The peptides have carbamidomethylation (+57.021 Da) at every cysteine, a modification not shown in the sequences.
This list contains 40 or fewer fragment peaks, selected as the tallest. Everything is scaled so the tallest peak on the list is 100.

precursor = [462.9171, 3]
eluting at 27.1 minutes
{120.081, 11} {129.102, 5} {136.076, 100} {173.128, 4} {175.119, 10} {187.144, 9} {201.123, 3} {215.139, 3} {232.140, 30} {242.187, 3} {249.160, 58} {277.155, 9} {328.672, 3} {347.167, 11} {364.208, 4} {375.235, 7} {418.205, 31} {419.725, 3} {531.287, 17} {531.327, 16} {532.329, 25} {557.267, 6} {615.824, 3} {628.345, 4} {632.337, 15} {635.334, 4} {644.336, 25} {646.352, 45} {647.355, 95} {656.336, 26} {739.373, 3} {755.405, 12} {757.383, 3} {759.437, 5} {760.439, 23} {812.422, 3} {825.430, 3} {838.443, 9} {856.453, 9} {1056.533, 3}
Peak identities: a2 at 129.10; y1 at 175.12; y2 at 232.14; b6(2+) at 328.67; y3 at 347.17; y4 at 418.21; b8-H2O(2+) at 419.73; y5 at 531.29; y11(2+) at 615.82; a6 at 628.35; y6 at 632.34; y12-H2O(2+) at 635.33; y12(2+) at 644.34; b6 at 656.34; b7 at 755.41; b8-H2O at 838.44; b8 at 856.45
Leading candidate: VGDRVEVTLADGR
Chance of being right: 0.99
Other contenders: nothing close
PTMs: none; Formula: C57H99N19O21; Monoisotopic mass: 1385.7263 Da; Observed mass: 1385.729 Da
Probably co-isolated: YLDGVTVR/2 at m/z 461.75, with b2 at 277.16; y3 at 375.24; y5 at 531.33; y6 at 646.35; y7 at 759.44

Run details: The proteins were cleaved with trypsin. Instrument = Orbitrap Exploris 480; fragmentation = HCD.